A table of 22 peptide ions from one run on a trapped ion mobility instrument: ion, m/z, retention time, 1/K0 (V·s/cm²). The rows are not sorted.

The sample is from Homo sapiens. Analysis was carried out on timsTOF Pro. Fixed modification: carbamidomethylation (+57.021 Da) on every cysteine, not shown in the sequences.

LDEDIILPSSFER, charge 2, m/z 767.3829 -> 1/K0 1.032, RT 73.9 min
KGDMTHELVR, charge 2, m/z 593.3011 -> 1/K0 0.907, RT 19.7 min
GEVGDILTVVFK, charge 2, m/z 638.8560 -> 1/K0 0.939, RT 90.5 min
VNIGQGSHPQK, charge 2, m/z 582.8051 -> 1/K0 0.926, RT 13.3 min
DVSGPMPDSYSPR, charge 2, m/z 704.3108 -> 1/K0 0.985, RT 43.0 min
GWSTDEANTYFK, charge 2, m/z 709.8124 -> 1/K0 1.002, RT 52.2 min
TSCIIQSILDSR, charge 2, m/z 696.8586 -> 1/K0 0.991, RT 73.0 min
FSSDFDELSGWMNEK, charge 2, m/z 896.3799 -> 1/K0 1.093, RT 80.5 min
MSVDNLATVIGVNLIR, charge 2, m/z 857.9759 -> 1/K0 1.084, RT 97.6 min
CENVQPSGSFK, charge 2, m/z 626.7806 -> 1/K0 0.920, RT 26.7 min
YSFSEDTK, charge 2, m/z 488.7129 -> 1/K0 0.822, RT 27.8 min
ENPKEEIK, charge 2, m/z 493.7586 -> 1/K0 0.813, RT 5.7 min
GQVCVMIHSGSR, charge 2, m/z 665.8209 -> 1/K0 0.982, RT 27.5 min
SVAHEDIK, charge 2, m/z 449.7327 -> 1/K0 0.807, RT 3.7 min
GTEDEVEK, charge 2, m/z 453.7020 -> 1/K0 0.789, RT 4.6 min
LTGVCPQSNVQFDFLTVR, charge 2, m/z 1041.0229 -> 1/K0 1.187, RT 81.4 min
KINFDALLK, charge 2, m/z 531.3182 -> 1/K0 0.882, RT 55.6 min
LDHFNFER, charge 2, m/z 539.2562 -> 1/K0 0.887, RT 36.7 min
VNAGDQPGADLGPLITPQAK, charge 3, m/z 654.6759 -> 1/K0 0.940, RT 62.1 min
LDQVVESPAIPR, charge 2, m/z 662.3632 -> 1/K0 0.941, RT 49.9 min
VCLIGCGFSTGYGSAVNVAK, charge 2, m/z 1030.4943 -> 1/K0 1.202, RT 68.7 min
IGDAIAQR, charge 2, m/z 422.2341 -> 1/K0 0.784, RT 23.4 min